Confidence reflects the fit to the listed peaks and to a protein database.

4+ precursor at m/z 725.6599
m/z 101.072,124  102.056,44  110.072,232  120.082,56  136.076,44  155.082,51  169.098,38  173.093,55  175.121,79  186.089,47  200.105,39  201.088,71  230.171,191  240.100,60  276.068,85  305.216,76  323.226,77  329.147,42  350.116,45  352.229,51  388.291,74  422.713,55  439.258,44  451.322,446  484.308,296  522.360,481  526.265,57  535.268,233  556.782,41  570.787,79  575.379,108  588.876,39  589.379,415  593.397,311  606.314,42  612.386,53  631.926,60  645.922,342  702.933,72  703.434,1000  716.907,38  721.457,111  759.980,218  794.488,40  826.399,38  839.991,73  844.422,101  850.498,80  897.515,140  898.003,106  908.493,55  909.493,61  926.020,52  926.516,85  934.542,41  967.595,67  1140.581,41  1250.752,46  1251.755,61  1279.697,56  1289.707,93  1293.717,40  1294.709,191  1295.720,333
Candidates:
1) (tmtpro)-EK(tmtpro)TPLIDLC(cam)DGQAEQAAK(tmtpro) [secure]
PTMs: a TMTpro tag on the N-terminus, a TMTpro tag on K2, carbamidomethylation on C9 and a TMTpro tag on K18
Chemical formula: C107[13C]21H214N26[15N]6O40S
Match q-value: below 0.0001
Observed mass: 2898.610 Da
Assigned peaks:
b7^2 703.434
y2 522.360
y1 451.322
b5^2 589.379
b6^2 645.922
y3 593.397
b3^2 484.308
b8^2 759.980
b10^2 897.515
immonium Q 101.072
y4 721.457
b11^2 iso1 926.516
internal C(cam)D 276.068
y5 850.498
cleaved tag 305.216
b9^2 839.991
internal AE 201.088
internal AE-CO 173.093
b11^2 926.020
internal GQ 186.089
immonium E 102.056
internal PLID 439.258
internal QAE 329.147
internal QA 200.105

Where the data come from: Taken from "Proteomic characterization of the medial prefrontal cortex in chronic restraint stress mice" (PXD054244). Sample from Mus musculus. Digested with trypsin. Spectra were acquired on Orbitrap Fusion Lumos.